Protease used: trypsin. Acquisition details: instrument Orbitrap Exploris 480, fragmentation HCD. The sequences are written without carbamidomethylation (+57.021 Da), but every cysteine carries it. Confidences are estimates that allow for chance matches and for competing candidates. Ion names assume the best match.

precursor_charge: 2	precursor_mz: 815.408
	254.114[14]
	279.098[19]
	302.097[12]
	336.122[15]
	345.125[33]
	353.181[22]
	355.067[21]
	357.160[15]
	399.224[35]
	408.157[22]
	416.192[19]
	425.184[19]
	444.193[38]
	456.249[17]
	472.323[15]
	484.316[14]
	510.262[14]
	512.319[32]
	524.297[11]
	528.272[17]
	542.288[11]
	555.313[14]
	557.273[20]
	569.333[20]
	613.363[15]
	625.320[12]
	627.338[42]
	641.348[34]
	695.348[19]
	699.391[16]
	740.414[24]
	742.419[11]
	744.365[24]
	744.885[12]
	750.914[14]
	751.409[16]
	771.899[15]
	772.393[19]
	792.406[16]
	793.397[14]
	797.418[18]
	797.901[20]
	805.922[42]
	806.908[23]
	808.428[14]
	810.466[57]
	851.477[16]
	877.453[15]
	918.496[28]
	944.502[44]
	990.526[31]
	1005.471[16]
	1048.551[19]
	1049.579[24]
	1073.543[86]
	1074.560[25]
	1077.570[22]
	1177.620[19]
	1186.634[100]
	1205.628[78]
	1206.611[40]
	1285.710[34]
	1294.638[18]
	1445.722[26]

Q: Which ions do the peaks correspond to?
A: y4 472.323, y8 944.502, y9 1073.543, y10 1186.634, y11 1285.710, y12 1445.722, y13^2 771.899, b3 345.125, b4 444.193, b5 557.273, y7-18^2 399.224, y9-18^2 528.272, precursor-17^2 806.908, PCV internal 357.160

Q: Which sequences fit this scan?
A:
1. SPCVLEEDDLAILR 99%

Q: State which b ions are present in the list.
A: b3, b4 and b5.

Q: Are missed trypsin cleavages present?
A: No missed sites.